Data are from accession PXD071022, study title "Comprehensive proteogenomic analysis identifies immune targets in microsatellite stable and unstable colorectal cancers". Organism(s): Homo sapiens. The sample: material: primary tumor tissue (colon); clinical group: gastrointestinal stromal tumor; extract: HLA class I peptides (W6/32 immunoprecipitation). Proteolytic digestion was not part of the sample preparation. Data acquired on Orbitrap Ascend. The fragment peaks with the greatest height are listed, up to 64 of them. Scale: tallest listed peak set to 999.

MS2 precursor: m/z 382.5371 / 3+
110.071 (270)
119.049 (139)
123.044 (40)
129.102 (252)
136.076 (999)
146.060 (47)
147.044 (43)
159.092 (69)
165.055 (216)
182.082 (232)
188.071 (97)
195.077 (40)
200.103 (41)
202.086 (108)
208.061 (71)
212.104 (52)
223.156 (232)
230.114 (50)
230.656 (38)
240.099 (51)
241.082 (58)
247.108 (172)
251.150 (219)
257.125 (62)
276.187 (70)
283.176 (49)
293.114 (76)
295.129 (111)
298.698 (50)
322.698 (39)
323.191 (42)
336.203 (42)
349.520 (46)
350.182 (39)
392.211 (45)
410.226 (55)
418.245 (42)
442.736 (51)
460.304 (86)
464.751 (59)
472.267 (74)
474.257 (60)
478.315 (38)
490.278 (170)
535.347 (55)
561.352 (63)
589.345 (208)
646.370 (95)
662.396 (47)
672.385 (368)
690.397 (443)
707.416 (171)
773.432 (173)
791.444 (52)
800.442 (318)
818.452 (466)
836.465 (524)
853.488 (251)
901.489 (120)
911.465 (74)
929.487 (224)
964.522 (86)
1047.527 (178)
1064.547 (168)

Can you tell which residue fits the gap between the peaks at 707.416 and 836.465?
That is a gap of 129.049, so it matches glutamate (E) (residue mass 129.043).

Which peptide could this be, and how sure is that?
HIKVTQEQY, 99%

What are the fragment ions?
y1 182.082
b2 251.150
b4 478.315
b6 707.416
b7 836.465
b8 964.522
y2-NH3 293.114
b4-H2O 460.304
b4-H2O^2 230.656
b5-H2O 561.352
b6-NH3 690.397
b7-H2O 818.452
b7-NH3^2 410.226
a2 223.156
int. TQ-H2O 212.104
int. TQ 230.114
immonium H 110.071
immonium Y 136.076

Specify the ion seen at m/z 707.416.
Peak at m/z 707.416, assigned b6: the first 6 residues (HIKVTQ), charge 1+.

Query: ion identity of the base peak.
m/z 136.076 is labelled immonium Y, which refers to the immonium ion of tyrosine.

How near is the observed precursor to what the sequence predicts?
The error is +1.6 ppm relative to the theoretical m/z of 382.5365.